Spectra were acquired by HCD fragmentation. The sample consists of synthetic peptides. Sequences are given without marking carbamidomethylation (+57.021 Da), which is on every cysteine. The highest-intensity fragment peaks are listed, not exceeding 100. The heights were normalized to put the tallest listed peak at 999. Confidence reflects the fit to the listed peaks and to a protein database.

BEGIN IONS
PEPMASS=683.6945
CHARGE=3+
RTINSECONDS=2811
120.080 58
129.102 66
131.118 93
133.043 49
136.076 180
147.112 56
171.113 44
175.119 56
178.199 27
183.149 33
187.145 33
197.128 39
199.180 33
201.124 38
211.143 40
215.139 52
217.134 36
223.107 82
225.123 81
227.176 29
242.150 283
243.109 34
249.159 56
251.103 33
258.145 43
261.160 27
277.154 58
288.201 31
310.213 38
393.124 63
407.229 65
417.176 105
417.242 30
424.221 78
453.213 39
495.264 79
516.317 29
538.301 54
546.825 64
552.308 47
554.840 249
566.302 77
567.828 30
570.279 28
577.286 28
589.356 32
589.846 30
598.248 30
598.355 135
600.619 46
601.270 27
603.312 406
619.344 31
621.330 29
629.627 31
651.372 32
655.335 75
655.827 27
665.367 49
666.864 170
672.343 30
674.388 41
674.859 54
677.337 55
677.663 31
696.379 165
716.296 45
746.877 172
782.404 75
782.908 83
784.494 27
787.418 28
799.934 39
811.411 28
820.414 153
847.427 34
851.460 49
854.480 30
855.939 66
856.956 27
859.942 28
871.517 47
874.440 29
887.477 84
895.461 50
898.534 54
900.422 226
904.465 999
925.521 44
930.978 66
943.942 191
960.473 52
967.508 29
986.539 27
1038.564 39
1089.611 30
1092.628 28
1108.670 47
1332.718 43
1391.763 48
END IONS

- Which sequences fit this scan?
  LQPFGDPSDLKEAVTYIR
Confidence: 99%

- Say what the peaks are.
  {"120.080": "imm. F", "136.076": "imm. Y", "175.119": "y1", "225.123": "b2-NH3", "242.150": "b2", "288.201": "y2", "417.176": "int. PFGD", "546.825": "y9^2+", "552.308": "y4", "603.312": "y16^3+", "696.379": "y12^2+", "782.404": "y14^2+", "782.908": "y14^2+ isotope", "847.427": "y15-NH3^2+", "851.460": "y7", "855.939": "y15^2+", "895.461": "y16-H2O^2+", "904.465": "y16^2+", "1092.628": "y9", "1391.763": "y12"}